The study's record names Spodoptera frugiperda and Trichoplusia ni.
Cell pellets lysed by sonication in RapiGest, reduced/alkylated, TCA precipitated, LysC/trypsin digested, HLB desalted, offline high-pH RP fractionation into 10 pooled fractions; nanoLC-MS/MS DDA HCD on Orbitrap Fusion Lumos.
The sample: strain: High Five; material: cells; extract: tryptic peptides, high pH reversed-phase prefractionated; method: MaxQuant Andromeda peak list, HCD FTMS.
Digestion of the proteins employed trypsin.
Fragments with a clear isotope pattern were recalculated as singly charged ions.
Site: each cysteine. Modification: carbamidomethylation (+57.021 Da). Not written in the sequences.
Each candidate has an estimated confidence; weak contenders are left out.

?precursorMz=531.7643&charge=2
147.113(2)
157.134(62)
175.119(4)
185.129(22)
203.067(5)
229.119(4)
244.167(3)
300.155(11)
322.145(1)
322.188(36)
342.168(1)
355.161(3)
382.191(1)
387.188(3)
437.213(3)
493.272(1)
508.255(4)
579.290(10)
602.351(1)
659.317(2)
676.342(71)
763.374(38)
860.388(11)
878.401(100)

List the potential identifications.
#1 AIDSPAADFR (secure, 99%)

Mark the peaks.
157.134 → a2
175.119 → y1
185.129 → b2
203.067 → int DS
229.119 → int ID
300.155 → b3
322.188 → y2
355.161 → int PAAD
382.191 → y7²⁺
387.188 → b4
437.213 → y3
508.255 → y4
579.290 → y5
659.317 → y6-NH3
676.342 → y6
763.374 → y7
860.388 → y8-H2O
878.401 → y8

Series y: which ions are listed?
y1, y2, y3, y4, y5, y6, y7 and y8.

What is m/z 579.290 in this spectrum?
At m/z 579.290 the ion is y5, which denotes the last 5 residues (AADFR), charge 1+.

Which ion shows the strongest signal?
m/z 878.401 is labelled y8, which refers to the last 8 residues (DSPAADFR), charge 1+.